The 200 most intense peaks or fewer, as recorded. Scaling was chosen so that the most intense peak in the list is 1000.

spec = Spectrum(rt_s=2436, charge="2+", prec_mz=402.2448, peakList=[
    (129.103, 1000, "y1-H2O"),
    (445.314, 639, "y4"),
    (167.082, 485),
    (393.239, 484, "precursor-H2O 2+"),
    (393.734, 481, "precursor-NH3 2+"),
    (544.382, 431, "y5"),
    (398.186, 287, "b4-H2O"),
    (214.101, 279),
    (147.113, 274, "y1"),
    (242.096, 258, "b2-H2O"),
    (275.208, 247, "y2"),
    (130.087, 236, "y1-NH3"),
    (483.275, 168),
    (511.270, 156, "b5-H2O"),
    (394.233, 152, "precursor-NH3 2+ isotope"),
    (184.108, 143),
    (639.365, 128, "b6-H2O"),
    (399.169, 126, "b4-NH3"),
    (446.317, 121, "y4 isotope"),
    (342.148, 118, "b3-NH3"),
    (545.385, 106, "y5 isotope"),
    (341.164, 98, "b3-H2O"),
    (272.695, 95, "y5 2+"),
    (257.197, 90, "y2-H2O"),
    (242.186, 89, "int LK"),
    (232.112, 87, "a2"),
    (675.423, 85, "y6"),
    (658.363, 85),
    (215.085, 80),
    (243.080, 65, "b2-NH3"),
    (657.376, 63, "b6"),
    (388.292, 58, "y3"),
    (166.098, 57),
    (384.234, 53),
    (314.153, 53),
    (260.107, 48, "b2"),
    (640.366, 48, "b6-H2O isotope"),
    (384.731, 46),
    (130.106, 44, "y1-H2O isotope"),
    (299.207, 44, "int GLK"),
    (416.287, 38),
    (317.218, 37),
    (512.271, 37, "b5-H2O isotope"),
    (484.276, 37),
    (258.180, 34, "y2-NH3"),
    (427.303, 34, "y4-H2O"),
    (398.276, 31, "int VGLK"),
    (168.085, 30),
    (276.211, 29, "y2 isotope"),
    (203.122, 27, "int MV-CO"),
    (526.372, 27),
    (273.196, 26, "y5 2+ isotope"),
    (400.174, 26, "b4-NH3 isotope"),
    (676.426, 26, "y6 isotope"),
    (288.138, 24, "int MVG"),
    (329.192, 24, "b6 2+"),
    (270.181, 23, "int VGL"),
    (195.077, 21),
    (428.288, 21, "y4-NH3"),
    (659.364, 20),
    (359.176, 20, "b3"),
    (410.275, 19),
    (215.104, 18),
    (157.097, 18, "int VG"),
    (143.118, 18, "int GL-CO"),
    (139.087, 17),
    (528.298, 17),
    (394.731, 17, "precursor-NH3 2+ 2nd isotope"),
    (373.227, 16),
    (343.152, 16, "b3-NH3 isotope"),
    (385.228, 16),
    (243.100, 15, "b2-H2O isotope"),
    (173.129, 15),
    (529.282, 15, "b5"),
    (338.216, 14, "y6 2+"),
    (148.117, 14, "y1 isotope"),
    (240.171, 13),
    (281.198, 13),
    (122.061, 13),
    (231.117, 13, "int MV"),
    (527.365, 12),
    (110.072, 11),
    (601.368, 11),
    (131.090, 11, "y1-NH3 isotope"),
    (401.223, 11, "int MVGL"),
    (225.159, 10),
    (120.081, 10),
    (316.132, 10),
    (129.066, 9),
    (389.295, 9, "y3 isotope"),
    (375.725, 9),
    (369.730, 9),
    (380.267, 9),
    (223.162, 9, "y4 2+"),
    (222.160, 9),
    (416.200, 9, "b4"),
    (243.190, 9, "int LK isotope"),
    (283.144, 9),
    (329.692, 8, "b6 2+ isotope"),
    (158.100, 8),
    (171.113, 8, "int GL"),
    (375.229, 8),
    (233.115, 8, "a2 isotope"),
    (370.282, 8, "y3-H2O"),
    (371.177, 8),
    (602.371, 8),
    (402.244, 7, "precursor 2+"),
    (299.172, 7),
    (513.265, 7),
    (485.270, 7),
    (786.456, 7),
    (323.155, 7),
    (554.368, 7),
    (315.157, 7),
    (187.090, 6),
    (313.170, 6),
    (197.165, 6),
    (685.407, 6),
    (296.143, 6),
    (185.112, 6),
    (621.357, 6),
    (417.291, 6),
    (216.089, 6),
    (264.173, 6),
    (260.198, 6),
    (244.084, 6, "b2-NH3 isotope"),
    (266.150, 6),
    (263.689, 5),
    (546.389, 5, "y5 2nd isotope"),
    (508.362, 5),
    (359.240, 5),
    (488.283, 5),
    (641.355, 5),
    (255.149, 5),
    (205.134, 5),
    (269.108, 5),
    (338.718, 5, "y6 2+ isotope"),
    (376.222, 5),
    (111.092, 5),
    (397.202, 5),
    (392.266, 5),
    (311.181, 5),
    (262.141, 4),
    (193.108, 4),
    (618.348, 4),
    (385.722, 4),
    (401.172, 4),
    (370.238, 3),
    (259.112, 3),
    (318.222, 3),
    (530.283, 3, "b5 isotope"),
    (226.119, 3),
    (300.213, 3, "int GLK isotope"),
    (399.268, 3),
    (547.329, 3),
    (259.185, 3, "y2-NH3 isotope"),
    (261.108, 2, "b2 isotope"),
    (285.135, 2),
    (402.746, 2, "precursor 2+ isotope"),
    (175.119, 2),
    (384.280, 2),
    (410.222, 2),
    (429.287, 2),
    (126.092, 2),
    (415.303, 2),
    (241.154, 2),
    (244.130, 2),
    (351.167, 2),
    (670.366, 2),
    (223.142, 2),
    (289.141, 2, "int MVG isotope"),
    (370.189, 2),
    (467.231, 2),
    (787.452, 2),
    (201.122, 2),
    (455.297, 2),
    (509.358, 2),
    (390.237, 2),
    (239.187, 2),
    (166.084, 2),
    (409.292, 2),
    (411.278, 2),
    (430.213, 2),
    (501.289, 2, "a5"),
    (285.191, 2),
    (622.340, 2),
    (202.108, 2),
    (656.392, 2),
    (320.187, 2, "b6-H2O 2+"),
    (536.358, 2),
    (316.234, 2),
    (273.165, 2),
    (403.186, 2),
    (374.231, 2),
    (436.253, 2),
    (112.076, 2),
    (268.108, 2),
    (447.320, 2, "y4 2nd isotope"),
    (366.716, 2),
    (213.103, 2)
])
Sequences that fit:
  QMVGLKK | 99%
Formula: C35H66N10O9S
Mass error: +1.9 ppm
Explained intensity: 75%
Neutral mass: 802.475 Da
Order taken from the database: none

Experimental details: Biological source: Homo sapiens. Dissociation method: HCD.